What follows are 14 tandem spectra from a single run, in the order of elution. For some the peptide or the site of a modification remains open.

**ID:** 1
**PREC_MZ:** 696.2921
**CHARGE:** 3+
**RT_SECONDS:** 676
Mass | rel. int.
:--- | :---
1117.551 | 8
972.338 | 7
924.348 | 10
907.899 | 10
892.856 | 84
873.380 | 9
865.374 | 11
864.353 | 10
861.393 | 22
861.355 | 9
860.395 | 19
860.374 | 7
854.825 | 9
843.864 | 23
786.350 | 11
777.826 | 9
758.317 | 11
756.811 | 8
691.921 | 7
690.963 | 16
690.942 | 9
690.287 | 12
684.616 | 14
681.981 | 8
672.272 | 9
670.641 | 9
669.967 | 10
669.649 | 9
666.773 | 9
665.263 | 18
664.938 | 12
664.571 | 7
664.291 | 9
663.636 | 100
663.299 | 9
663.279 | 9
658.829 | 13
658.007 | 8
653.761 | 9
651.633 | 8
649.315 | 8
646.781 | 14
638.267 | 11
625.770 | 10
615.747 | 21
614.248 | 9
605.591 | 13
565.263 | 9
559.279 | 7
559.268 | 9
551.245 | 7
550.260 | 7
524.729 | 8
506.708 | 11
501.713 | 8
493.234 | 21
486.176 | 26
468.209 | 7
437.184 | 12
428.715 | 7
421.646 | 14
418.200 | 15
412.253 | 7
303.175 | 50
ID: SRS(+79.97)C(+57.02)REDQKPVMDDQR
Probability: 70%
Next best: S(+79.97)RSC(+57.02)REDQKPVMDDQR (confidence 20%)
Same sequence; the site is what is uncertain.
Explained peaks (first sequence):
* 303.175 = y2
* 418.200 = y3
* 437.184 = b7-H3PO4 2+
* 486.176 = b7 2+
* 550.260 = y9-NH3 2+
* 565.263 = b9-H3PO4 2+
* 614.248 = b9 2+
* 653.761 = b10-H2O 2+
* 663.636 = prec-H3PO4 3+
* 690.287 = prec-H2O 3+
* 777.826 = b12 2+
* 786.350 = b13-H3PO4 2+
* 843.864 = b14-H3PO4 2+
* 860.395 = y7
* 892.856 = b14 2+
* 907.899 = b15-H3PO4 2+

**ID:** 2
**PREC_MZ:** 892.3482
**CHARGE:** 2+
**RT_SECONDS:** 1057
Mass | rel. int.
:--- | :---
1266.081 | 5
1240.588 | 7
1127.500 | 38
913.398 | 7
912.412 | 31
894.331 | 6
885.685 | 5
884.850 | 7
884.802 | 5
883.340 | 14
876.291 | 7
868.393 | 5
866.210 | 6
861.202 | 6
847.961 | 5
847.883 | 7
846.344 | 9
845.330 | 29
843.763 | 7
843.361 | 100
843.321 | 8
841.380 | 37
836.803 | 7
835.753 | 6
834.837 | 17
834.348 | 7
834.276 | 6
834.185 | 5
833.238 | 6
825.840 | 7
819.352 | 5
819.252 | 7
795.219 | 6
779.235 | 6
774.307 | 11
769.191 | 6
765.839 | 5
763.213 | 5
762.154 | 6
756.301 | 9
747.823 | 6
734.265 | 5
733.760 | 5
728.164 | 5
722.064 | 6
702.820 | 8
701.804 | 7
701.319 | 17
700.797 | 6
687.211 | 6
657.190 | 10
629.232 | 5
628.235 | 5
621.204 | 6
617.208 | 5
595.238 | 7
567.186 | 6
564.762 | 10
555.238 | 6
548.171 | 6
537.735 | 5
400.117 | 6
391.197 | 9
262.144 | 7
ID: S(+79.97)SEC(+57.02)LSQAPESHESR
Probability: 65%
Next best: SS(+79.97)EC(+57.02)LSQAPESHESR (confidence 25%)
Same sequence; the site is what is uncertain.
Explained peaks (first sequence):
* 391.197 = y3
* 657.190 = b5
* 756.301 = b14-H3PO4 2+
* 774.307 = b7-H3PO4
* 841.380 = y7
* 843.361 = prec-H3PO4 2+
* 845.330 = b8-H3PO4
* 883.340 = prec-H2O 2+
* 912.412 = y8
* 1127.500 = y10
* 1240.588 = y11

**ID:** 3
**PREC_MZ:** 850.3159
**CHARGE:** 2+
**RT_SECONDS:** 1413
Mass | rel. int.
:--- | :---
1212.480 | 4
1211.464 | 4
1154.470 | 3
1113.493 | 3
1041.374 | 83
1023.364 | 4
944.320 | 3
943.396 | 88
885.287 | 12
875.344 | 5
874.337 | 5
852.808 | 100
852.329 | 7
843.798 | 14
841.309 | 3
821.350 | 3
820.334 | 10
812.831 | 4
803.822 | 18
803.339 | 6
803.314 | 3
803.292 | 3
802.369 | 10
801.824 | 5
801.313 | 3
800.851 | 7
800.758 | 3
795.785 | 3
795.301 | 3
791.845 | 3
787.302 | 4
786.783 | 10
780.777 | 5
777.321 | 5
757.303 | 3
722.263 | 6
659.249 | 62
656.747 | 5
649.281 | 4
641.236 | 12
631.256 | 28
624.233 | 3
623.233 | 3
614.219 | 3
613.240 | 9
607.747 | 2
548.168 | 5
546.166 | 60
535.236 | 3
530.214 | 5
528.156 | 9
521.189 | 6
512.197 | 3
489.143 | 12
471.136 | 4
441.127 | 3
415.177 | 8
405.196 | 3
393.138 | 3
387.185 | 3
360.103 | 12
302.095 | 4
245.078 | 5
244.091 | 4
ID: DEDEGIPS(+79.97)ENEEEK
Probability: 99%
Next best: n/a
Explained peaks:
* 244.091 = internal EN
* 245.078 = b2
* 302.095 = internal DEG
* 360.103 = b3
* 387.185 = y3-H2O
* 405.196 = y3
* 471.136 = b4-H2O
* 489.143 = b4
* 521.189 = y8 2+
* 528.156 = b5-H2O
* 546.166 = b5
* 631.256 = y5-NH3
* 641.236 = b6-H2O
* 659.249 = b6
* 777.321 = y6
* 841.309 = prec-H2O 2+
* 943.396 = y8-H3PO4
* 944.320 = y7
* 1023.364 = y8-H2O
* 1041.374 = y8
* 1113.493 = y10-H3PO4

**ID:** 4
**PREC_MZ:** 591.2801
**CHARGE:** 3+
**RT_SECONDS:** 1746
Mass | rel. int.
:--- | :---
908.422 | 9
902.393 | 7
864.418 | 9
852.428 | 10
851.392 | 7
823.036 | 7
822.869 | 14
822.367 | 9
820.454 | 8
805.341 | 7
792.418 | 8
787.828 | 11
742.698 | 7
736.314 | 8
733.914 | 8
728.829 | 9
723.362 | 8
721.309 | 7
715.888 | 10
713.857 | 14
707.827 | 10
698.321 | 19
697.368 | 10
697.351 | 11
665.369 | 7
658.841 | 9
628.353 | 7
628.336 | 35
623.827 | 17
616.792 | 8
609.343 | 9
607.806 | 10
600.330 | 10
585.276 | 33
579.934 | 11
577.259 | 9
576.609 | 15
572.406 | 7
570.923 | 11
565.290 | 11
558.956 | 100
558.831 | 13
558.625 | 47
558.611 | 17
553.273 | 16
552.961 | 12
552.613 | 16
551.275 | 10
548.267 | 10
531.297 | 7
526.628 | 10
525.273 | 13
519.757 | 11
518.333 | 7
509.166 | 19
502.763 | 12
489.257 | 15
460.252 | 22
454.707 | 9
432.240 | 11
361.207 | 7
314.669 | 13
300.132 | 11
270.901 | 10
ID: KTES(+79.97)PIKLS(+79.97)PATPSR
Probability: 80%
Next best: KT(+79.97)ESPIKLS(+79.97)PATPSR (confidence 15%)
Same sequence; the site is what is uncertain.
Explained peaks (first sequence):
* 314.669 = y6 2+
* 454.707 = y8 2+
* 460.252 = y4
* 489.257 = b8 2+
* 509.166 = b4-NH3
* 525.273 = b5-H3PO4
* 531.297 = y5
* 558.625 = prec-H3PO4 3+
* 585.276 = prec-H2O 3+
* 607.806 = b11-H3PO4 2+
* 623.827 = y11 2+
* 628.336 = y6
* 697.368 = y7-H3PO4
* 698.321 = b12-H2O 2+
* 736.314 = b6
* 822.367 = y14 2+
* 822.869 = y14 2+ 13C
* 864.418 = b7
* 908.422 = y8

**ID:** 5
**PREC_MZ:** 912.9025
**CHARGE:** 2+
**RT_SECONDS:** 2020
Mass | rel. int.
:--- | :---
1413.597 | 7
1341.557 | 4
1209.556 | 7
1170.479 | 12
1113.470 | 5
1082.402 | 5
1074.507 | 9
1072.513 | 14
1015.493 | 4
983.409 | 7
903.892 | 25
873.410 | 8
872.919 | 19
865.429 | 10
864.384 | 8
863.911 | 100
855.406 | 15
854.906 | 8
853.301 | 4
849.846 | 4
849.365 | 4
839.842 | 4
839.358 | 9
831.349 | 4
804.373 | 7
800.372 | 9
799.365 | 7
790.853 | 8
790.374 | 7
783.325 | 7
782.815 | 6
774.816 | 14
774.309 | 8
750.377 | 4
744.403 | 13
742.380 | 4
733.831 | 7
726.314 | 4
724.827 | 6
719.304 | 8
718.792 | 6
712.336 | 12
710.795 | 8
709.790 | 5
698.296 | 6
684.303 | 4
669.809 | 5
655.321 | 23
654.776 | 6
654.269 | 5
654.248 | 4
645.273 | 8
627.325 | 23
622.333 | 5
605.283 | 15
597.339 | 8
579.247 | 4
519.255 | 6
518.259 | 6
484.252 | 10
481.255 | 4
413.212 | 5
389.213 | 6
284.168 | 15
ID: FLQEHGSDS(+79.97)FLAEHK
Probability: 85%
Next best: FLQEHGS(+79.97)DSFLAEHK (confidence 10%)
Same sequence; the site is what is uncertain.
Explained peaks (first sequence):
* 284.168 = y2
* 389.213 = b3
* 413.212 = y3
* 484.252 = y4
* 518.259 = b4
* 597.339 = y5
* 605.283 = y11-H3PO4 2+
* 627.325 = a5
* 645.273 = y11-H2O 2+
* 654.269 = y11 2+
* 654.776 = y11 2+ 13C
* 655.321 = b5
* 669.809 = y12-H3PO4 2+
* 698.296 = b12-NH3 2+
* 709.790 = y12-H2O 2+
* 712.336 = b6
* 718.792 = y12 2+
* 733.831 = y13-H3PO4 2+
* 744.403 = y6
* 774.309 = y13-NH3 2+
* 774.816 = y13-NH3 2+ 13C
* 782.815 = y13 2+
* 790.374 = y14-H3PO4 2+
* 790.853 = b14-H3PO4 2+
* 799.365 = b7
* 831.349 = b14-NH3 2+
* 839.358 = y14 2+
* 839.842 = b14 2+
* 863.911 = prec-H3PO4 2+
* 903.892 = prec-H2O 2+
* 983.409 = b9-H3PO4
* 1015.493 = y9-H3PO4
* 1072.513 = y10-H3PO4
* 1113.470 = y9
* 1170.479 = y10
* 1209.556 = y11-H3PO4
* 1341.557 = b11

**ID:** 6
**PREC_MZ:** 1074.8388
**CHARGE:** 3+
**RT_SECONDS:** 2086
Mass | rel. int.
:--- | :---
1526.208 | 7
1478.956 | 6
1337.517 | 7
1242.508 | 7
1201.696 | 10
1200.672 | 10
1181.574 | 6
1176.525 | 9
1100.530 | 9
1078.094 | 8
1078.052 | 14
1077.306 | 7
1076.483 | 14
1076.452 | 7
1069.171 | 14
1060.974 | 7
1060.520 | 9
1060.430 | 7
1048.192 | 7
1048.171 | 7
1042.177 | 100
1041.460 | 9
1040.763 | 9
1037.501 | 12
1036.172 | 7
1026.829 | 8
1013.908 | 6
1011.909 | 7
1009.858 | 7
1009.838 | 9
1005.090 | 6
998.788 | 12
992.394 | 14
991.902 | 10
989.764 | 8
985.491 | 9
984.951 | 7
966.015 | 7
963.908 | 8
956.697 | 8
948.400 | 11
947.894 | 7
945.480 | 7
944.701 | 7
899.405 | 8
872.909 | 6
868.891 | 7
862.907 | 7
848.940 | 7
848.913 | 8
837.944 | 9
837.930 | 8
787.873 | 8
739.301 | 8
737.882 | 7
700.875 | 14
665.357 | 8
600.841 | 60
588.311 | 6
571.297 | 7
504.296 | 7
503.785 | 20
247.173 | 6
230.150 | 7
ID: TKS(+79.97)KGSLEITESQS(+79.97)ADAEPPPPPKPDLSR
Probability: 20%
Next best: TKS(+79.97)KGSLEITES(+79.97)QSADAEPPPPPKPDLSR (confidence 15%); TKSKGS(+79.97)LEITESQS(+79.97)ADAEPPPPPKPDLSR (confidence 15%); TKSKGS(+79.97)LEITES(+79.97)QSADAEPPPPPKPDLSR (confidence 10%)
Same sequence; the site is what is uncertain.
Explained peaks (first sequence):
* 230.150 = b2
* 503.785 = y9 2+
* 600.841 = y11 2+
* 665.357 = y12 2+
* 700.875 = y13 2+
* 868.891 = y16-NH3 2+
* 984.951 = y18 2+
* 1011.909 = b18 2+
* 1042.177 = prec-H3PO4 3+
* 1060.430 = b19 2+
* 1069.171 = prec-NH3 3+
* 1200.672 = y11

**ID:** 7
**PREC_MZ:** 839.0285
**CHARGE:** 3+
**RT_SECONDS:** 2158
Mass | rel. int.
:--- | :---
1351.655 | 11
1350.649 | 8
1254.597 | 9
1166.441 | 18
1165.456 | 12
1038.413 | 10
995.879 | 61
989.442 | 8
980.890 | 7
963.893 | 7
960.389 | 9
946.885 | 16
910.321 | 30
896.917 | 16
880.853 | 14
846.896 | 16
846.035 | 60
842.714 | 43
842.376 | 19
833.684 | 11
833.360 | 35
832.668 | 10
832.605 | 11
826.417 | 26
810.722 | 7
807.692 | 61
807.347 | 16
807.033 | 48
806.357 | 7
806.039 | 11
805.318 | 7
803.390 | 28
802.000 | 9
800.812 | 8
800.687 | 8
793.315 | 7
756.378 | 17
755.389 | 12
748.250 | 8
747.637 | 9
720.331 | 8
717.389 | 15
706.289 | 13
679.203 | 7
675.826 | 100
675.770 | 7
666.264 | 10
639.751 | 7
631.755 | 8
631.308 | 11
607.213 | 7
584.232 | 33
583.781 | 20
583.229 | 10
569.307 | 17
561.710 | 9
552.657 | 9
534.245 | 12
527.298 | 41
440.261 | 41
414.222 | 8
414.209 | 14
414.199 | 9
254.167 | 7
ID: RPS(+79.97)ADSESPGTPSPDGAAWEPPAR
Probability: 45%
Next best: RPSADS(+79.97)ESPGTPSPDGAAWEPPAR (confidence 25%); RPSADSES(+79.97)PGTPSPDGAAWEPPAR (confidence 15%)
Same sequence; the site is what is uncertain.
Explained peaks (first sequence):
* 440.261 = y4
* 534.245 = b11-H3PO4 2+
* 569.307 = y5
* 583.229 = b11 2+
* 583.781 = y11 2+
* 607.213 = b5
* 631.755 = b12 2+
* 666.264 = b13-H2O 2+
* 675.826 = y13 2+
* 755.389 = y6
* 800.812 = b16-H2O 2+
* 803.390 = y16 2+
* 826.417 = y7
* 833.360 = prec-NH3 3+
* 846.896 = y17 2+
* 880.853 = b18 2+
* 910.321 = b8
* 989.442 = b20-H3PO4 2+
* 1038.413 = b20 2+
* 1165.456 = b11
* 1350.649 = y13
* 1351.655 = y13 13C

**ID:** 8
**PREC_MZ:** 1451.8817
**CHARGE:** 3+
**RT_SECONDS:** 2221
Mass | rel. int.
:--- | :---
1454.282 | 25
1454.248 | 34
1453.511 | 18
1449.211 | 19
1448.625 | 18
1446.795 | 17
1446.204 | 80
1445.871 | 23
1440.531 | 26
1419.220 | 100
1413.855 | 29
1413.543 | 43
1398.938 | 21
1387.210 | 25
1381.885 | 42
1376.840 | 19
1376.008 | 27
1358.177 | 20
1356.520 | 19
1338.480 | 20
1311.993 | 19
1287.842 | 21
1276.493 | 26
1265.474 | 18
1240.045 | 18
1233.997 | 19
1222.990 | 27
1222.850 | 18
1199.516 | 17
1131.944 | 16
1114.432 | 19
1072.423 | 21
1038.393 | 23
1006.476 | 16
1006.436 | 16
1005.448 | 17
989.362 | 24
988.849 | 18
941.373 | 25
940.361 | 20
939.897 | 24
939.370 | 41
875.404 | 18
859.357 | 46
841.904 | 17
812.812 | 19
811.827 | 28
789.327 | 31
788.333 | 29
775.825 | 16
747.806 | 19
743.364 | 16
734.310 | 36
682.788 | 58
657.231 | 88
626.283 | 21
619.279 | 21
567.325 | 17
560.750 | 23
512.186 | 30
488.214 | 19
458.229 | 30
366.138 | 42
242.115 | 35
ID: QVNYNDAAQEDQDNQS(+79.97)EYSVGS(+79.97)EEEDEDFDERPEGR
Probability: 25%
Next best: QVNYNDAAQEDQDNQSEYS(+79.97)VGS(+79.97)EEEDEDFDERPEGR (confidence 20%); QVNYNDAAQEDQDNQSEY(+79.97)SVGS(+79.97)EEEDEDFDERPEGR (confidence 10%)
Same sequence; the site is what is uncertain.
Explained peaks (first sequence):
* 458.229 = y4
* 488.214 = b4-NH3
* 560.750 = y9 2+
* 619.279 = b5
* 682.788 = y11 2+
* 734.310 = b6
* 743.364 = y6
* 788.333 = b7-NH3
* 811.827 = y13 2+
* 859.357 = b8-NH3
* 939.370 = y16-H3PO4 2+
* 1072.423 = y18-H2O 2+
* 1419.220 = prec-H3PO4 3+
* 1440.531 = y24-H3PO4 2+
* 1445.871 = prec-H2O 3+
* 1446.204 = prec-NH3 3+

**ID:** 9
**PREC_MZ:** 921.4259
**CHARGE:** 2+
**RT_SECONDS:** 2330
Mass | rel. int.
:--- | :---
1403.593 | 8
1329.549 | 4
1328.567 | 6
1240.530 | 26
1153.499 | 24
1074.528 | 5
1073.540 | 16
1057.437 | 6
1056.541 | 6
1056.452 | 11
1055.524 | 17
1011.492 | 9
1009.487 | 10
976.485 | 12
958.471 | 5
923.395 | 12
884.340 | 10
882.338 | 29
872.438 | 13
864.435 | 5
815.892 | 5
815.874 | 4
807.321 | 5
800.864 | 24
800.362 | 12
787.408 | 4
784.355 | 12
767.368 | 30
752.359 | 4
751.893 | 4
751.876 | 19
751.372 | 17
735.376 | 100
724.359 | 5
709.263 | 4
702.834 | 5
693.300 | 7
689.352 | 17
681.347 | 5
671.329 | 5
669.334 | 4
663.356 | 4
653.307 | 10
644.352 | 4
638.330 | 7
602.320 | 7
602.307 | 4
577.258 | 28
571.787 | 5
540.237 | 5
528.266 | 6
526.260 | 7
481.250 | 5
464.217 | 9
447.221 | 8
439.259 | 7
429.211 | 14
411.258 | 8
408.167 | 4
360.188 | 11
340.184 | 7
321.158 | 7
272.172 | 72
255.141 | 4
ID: LEPVYSPPGS(+79.97)PPPGDPR
Probability: 99%
Next best: n/a
Explained peaks:
* 255.141 = y2-NH3
* 272.172 = y2
* 340.184 = b3
* 411.258 = a4
* 439.259 = b4
* 447.221 = internal PVYS
* 464.217 = internal PPPGD
* 528.266 = y11-H3PO4 2+
* 571.787 = y12-H3PO4 2+
* 577.258 = y11 2+
* 602.320 = b5
* 638.330 = y6
* 653.307 = y13-H3PO4 2+
* 671.329 = b6-H2O
* 689.352 = b6
* 693.300 = y13-H2O 2+
* 735.376 = y7
* 751.372 = y15-H3PO4 2+
* 751.876 = y15-H3PO4 2+ 13C
* 800.362 = y15 2+
* 815.892 = y16-H3PO4 2+
* 872.438 = prec-H3PO4 2+
* 958.471 = y10-H3PO4
* 1009.487 = b10-H3PO4
* 1055.524 = y11-H3PO4
* 1056.452 = y10
* 1153.499 = y11
* 1240.530 = y12
* 1403.593 = y13

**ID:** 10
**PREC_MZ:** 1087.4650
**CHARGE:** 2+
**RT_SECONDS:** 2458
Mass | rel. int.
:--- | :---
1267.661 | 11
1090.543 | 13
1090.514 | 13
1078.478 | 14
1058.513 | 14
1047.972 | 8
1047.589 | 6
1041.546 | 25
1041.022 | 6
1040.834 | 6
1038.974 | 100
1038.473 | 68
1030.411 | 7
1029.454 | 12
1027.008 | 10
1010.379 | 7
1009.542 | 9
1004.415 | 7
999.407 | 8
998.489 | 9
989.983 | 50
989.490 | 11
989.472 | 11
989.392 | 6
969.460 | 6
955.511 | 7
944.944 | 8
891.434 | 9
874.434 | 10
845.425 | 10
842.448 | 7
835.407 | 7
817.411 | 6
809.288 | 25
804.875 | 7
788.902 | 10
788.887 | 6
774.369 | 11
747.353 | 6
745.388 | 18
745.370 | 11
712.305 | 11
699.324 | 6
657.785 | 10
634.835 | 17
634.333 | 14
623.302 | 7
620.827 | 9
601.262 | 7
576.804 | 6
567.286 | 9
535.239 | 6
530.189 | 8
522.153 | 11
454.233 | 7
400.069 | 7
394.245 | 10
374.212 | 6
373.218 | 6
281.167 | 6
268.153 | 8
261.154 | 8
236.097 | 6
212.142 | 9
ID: WT(+79.97)DGSLS(+79.97)PPAKEPLASDSR
Probability: 50%
Next best: WTDGS(+79.97)LS(+79.97)PPAKEPLASDSR (confidence 35%)
Same sequence; the site is what is uncertain.
Explained peaks (first sequence):
* 394.245 = internal PPAK
* 535.239 = y5
* 576.804 = y11-H2O 2+
* 634.333 = y12 2+
* 634.835 = y12 2+ 13C
* 745.388 = y7
* 774.369 = y14 2+
* 809.288 = b7-H3PO4
* 874.434 = y8
* 1038.473 = prec-H3PO4 2+
* 1038.974 = prec-H3PO4 2+ 13C
* 1078.478 = prec-H2O 2+
* 1267.661 = y12

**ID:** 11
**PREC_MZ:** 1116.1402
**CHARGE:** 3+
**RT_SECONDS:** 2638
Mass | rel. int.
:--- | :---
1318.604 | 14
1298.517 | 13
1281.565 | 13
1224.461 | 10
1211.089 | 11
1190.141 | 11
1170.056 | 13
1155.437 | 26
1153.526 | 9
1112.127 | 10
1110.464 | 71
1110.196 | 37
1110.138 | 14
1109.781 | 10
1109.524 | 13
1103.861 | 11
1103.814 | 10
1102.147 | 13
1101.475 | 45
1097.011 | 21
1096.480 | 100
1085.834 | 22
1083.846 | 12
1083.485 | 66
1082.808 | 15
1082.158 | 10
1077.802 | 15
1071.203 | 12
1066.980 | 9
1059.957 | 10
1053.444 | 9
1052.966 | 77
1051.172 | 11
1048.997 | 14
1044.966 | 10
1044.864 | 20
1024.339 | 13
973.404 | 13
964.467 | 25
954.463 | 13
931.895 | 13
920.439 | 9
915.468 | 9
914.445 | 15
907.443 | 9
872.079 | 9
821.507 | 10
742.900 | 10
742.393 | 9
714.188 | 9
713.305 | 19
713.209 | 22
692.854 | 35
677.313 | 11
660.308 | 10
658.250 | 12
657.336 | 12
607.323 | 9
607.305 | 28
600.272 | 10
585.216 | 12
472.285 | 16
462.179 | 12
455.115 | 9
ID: TES(+79.97)GEETDLISPPQEEVKSS(+79.97)EPTEDVEPK
Probability: 25%
Next best: TES(+79.97)GEETDLISPPQEEVKS(+79.97)SEPTEDVEPK (confidence 20%); T(+79.97)ESGEETDLISPPQEEVKSS(+79.97)EPTEDVEPK (confidence 20%); T(+79.97)ESGEETDLISPPQEEVKS(+79.97)SEPTEDVEPK (confidence 15%)
Same sequence; the site is what is uncertain.
Explained peaks (first sequence):
* 455.115 = b4
* 600.272 = y11-H3PO4 2+
* 713.209 = b6
* 713.305 = y12 2+
* 914.445 = y8
* 1024.339 = b9-H2O
* 1052.966 = y18 2+
* 1059.957 = b19-H2O 2+
* 1083.485 = prec-H3PO4 3+
* 1096.480 = y19 2+
* 1110.138 = prec-H2O 3+
* 1110.464 = prec-NH3 3+
* 1155.437 = b10
* 1224.461 = b11-H2O

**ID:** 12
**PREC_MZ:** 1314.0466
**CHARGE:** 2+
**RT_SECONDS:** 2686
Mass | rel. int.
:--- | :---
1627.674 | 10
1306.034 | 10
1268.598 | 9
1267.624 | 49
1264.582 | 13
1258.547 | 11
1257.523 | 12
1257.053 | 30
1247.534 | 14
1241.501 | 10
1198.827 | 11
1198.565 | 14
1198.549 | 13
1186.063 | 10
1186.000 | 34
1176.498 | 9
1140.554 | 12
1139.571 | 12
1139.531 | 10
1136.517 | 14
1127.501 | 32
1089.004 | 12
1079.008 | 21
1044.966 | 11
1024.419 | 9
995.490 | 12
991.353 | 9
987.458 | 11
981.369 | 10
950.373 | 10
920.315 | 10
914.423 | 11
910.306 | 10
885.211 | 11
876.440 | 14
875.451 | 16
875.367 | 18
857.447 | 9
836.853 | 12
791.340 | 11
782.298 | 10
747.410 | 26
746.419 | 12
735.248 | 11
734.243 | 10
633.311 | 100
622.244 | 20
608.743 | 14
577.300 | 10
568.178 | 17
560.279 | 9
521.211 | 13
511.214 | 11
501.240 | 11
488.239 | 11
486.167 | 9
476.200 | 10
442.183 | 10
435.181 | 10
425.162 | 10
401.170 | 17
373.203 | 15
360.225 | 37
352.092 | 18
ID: QEPSS(+79.97)QGS(+79.97)QSALQTYELGSENVK
Probability: 25%
Next best: QEPSS(+79.97)QGSQS(+79.97)ALQTYELGSENVK (confidence 25%); QEPSSQGS(+79.97)QS(+79.97)ALQTYELGSENVK (confidence 15%); QEPS(+79.97)SQGS(+79.97)QSALQTYELGSENVK (confidence 10%)
Same sequence; the site is what is uncertain.
Explained peaks (first sequence):
* 352.092 = internal PSS(+79.97)
* 360.225 = y3
* 425.162 = b4-NH3
* 511.214 = b5-H3PO4
* 633.311 = y6
* 746.419 = y7
* 857.447 = y8-H2O
* 875.451 = y8
* 991.353 = b9-H3PO4
* 1136.517 = y21-H3PO4 2+
* 1139.571 = y10
* 1176.498 = y21-H2O 2+
* 1241.501 = y22-NH3 2+
* 1267.624 = y11

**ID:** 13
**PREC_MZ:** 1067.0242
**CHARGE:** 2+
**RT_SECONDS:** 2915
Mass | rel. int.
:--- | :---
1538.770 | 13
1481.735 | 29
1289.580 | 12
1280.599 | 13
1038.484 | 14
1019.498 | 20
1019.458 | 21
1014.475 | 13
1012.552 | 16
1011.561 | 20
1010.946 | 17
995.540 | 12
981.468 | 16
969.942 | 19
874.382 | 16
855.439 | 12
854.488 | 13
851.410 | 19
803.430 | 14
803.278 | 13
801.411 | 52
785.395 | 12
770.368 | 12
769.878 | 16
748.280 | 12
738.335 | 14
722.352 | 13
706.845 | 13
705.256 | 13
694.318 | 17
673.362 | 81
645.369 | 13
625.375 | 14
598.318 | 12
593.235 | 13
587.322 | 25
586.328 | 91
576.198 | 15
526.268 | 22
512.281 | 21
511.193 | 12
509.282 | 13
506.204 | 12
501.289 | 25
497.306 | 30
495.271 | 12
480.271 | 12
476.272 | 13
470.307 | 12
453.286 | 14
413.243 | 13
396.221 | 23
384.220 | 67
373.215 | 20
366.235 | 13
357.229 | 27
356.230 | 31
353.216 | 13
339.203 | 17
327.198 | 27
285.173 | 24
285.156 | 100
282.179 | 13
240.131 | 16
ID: GLNVIGASDQS(+79.97)PLQSPSNLR
Probability: 80%
Next best: GLNVIGAS(+79.97)DQSPLQSPSNLR (confidence 10%)
Same sequence; the site is what is uncertain.
Explained peaks (first sequence):
* 285.156 = b3
* 339.203 = internal PLQ
* 356.230 = a4
* 384.220 = b4
* 497.306 = b5
* 586.328 = y5
* 625.375 = b7
* 673.362 = y6
* 769.878 = y15-H3PO4 2+
* 801.411 = y7
* 1011.561 = y9
* 1289.580 = y11-NH3
* 1481.735 = y14-H3PO4
* 1538.770 = y15-H3PO4

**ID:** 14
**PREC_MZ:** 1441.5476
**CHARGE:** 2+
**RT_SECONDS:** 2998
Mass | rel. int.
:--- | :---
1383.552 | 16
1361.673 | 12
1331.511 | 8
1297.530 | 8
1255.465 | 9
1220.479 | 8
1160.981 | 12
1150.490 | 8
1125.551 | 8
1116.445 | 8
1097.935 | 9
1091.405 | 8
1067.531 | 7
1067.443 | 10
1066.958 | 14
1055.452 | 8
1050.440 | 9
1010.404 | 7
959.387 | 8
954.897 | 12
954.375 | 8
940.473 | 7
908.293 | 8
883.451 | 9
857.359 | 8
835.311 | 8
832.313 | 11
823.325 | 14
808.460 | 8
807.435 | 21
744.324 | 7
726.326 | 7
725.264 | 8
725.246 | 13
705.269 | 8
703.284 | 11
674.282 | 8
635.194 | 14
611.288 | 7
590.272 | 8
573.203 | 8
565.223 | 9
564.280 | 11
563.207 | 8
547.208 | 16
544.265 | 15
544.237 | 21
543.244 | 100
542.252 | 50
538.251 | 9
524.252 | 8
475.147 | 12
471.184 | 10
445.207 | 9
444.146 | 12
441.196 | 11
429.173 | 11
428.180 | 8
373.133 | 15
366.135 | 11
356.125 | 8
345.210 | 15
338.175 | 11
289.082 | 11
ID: DGDS(+79.97)YDPYDFSDTEEEMPQVHTPK
Probability: 20%
Next best: DGDSYDPYDFSDTEEEMPQVHT(+79.97)PK (confidence 20%); DGDSYDPYDFS(+79.97)DTEEEMPQVHTPK (confidence 10%); DGDSYDPYDFSDT(+79.97)EEEMPQVHTPK (confidence 5%)
Same sequence; the site is what is uncertain.
Explained peaks (first sequence):
* 345.210 = y3
* 635.194 = b6-H3PO4
* 1066.958 = y18-NH3 2+
* 1220.479 = b21-H3PO4 2+

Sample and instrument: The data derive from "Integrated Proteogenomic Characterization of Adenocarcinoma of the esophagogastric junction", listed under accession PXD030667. The origin of the sample is Homo sapiens. The digest was prepared with trypsin. Instrument of acquisition: autoflex.